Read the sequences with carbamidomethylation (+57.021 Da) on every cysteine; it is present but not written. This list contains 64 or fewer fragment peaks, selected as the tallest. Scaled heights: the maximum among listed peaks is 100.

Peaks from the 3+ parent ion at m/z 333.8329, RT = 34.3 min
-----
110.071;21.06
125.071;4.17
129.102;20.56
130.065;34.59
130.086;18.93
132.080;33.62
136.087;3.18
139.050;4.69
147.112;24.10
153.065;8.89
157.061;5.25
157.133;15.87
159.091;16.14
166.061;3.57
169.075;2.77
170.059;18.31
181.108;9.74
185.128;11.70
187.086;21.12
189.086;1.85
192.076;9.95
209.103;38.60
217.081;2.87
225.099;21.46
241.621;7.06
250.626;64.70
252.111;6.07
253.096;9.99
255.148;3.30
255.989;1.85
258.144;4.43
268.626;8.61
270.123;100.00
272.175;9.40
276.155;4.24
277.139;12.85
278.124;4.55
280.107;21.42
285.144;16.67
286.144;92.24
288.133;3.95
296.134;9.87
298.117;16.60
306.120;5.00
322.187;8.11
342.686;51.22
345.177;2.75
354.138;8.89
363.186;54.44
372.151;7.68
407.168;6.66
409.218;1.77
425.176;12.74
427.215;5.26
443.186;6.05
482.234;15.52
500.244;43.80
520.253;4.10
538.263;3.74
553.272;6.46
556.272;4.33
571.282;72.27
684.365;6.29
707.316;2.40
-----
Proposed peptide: EWIAHSEK (firm)
Molecular formula: C45H66N12O14 | Calculated monoisotopic mass: 998.4821 Da | Mass error: -5.3 ppm | Matched intensity: 66% | Source protein: Sperm acrosome-associated protein 9 (SPACA9, Q96E40) | Location: 150-157 | Protein's organism: Homo sapiens
Peak annotations:
  286.144 y5^2+
  571.282 y5
  250.626 y4^2+
  363.186 y3
  342.686 y6^2+
  500.244 b4
  209.103 internal AH
  147.112 y1
  225.099 internal HS
  110.071 immonium H
  129.102 y1-H2O
  130.086 y1-NH3
  298.117 b2-H2O
  159.091 immonium W
  157.133 internal IA-CO
  482.234 b4-H2O
  277.139 y5-H2O^2+
  425.176 internal AHSE
  185.128 internal IA
  296.134 internal AHS
  181.108 internal AH-CO
  354.138 internal HSE
  322.187 internal IAH
  241.621 y4-H2O^2+
  553.272 y5-H2O
  684.365 y6
  427.215 y7-NH3^2+
  278.124 internal AHS-H2O
  258.144 y2-H2O
  276.155 y2
  288.133 a2
  217.081 internal SE
  345.177 y3-H2O
  189.086 internal SE-CO
  409.218 internal IAHS

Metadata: The sample originates from Homo sapiens. Protein cleavage by trypsin. Fragmentation by HCD.